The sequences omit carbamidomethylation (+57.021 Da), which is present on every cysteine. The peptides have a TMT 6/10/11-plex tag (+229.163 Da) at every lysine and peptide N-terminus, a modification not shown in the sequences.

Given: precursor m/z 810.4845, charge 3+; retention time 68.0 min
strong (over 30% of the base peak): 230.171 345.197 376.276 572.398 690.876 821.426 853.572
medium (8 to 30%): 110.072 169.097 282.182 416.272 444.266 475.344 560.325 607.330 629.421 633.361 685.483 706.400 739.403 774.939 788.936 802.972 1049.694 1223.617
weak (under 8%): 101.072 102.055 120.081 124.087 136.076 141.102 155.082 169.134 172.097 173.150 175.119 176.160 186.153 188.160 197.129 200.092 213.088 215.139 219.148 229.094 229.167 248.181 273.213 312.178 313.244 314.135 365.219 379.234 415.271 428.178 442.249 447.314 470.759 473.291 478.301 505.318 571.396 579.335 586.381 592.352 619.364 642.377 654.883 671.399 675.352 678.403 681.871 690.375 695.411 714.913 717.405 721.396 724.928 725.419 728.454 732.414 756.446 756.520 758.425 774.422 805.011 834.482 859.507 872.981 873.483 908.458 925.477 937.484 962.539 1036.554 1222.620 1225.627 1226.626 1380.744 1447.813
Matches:
1) DVYVDSKDPVPALPVK	very strong
Modifications: only the fixed ones | Formula: C104[13C]12H188N21[15N]3O31 | Monoisotopic mass: 2428.4186 Da | Precursor error: +5.4 ppm | Protein match: NADH dehydrogenase [ubiquinone] 1 alpha subcomplex assembly factor 4 (Ndufaf4, Q9D1H6) | Position in protein: 67-82 | Species: Mus musculus
Ion assignments:
136.076,Imm-Y
141.102,int. PA-CO
169.097,int. PA
169.134,int. PV-CO
197.129,int. PV
213.088,int. DP
230.171,tag ion
282.182,int. PAL
345.197,b1
365.219,int. PVPA
376.276,y1
379.234,int. PALP
416.272,a2
444.266,b2
473.291,int. KD
475.344,y2
478.301,int. PVPAL
560.325,int. DSK
572.398,y3
579.335,a3
607.330,b3
633.361,b7++
675.352,int. DSKD
678.403,a4
681.871,b8-H2O++
685.483,y4
690.876,b8++
706.400,b4
739.403,b9++
756.520,y5
788.936,b10++
805.011,y11++
821.426,b5
853.572,y6
872.981,b12++
873.483,b12++ 13C
908.458,b6
1049.694,y8
1380.744,b8

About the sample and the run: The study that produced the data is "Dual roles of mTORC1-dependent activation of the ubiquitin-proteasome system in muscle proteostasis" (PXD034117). organism=Mus musculus. Proteomics of mouse muscle with chronic mTORC1 stimulation through muscle-specific Tsc1 deletion, with or without PKB/Akt stimulation, compared with controls. The study tests how mTORC1 drives ubiquitin-proteasome system stimulation and muscle atrophy. Recorded for this sample: material: skeletal muscle. Protease for the digest: trypsin. These spectra were measured on Q Exactive HF.